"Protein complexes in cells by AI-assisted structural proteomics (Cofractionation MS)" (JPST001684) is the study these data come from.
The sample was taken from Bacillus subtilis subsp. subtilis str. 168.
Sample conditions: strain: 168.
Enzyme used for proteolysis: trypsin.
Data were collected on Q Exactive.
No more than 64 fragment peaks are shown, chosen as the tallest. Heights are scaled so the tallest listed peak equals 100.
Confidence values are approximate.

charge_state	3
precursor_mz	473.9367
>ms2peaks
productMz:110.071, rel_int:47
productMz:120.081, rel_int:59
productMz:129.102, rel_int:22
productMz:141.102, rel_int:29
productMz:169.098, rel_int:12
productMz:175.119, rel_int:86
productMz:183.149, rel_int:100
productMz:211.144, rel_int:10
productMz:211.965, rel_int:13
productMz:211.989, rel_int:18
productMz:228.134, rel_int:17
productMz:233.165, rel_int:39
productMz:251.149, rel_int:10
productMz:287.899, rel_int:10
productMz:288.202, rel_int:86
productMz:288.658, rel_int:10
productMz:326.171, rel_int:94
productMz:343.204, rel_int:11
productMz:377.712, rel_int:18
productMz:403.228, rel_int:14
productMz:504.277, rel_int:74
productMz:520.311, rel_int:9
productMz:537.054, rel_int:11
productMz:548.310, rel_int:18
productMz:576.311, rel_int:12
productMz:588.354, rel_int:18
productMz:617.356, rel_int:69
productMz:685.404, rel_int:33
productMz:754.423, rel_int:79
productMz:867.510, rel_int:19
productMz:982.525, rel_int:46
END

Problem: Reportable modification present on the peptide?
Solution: None to report.

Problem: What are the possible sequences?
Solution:
1. AGVPIDIHLTLDR | 99%

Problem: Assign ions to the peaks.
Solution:
ion	m/z
imm H	110.07
y(1)+	175.12
PI-CO internal	183.15
PI internal	211.14
b(3)+	228.13
IH internal	251.15
PID internal	326.17
y(6)++	377.71
y(3)+	403.23
y(4)+	504.28
y(9)++	548.31
PIDIH internal	576.31
y(5)+	617.36
y(6)+	754.42
y(7)+	867.51
y(8)+	982.53

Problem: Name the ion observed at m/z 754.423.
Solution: The signal at m/z 754.423 is annotated y(6)+: the last 6 residues (HLTLDR), charge 1+.

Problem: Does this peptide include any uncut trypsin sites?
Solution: It has none.

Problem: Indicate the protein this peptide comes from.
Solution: Probable 6-phospho-beta-glucosidase (licH, P46320), residues 62 to 74.